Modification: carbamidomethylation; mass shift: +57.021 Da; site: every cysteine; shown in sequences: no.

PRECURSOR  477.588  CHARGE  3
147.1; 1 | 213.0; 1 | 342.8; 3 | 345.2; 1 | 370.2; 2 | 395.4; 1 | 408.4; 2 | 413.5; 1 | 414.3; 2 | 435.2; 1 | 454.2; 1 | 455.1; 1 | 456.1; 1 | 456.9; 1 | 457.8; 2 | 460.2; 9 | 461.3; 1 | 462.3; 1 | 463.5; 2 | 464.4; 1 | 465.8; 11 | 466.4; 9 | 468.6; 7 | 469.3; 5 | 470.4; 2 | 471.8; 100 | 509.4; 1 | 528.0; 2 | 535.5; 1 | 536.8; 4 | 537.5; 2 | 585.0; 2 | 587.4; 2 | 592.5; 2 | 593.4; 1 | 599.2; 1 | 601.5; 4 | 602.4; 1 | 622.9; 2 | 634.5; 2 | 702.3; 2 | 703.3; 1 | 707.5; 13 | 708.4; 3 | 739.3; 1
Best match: QTEEKIDNQVVK
Estimated probability: 99%
Explained intensity: 60%
Bonds covered: 4 of 11
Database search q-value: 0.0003
Cleavage: one end was not made by the enzyme
Residues the ladder does not order: Q1-T2, E4-I6, N8-K12
Fragment matches: 471.8 p-18^3 | 460.2 a4 | 601.5 y10^2 | 536.8 y9^2 | 342.8 y6-18^2 | 702.3 y6 | 592.5 y10-18^2 | 463.5 y8-18^2 | 587.4 y5 | 703.3 y6 13C

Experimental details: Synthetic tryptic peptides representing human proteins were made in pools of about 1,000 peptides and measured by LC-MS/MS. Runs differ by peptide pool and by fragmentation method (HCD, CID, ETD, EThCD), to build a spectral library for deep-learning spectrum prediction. Spectra from Orbitrap Fusion ETD, fragmentation method CID. Fragment m/z values are accurate only to about 0.5. Material: synthetic peptides.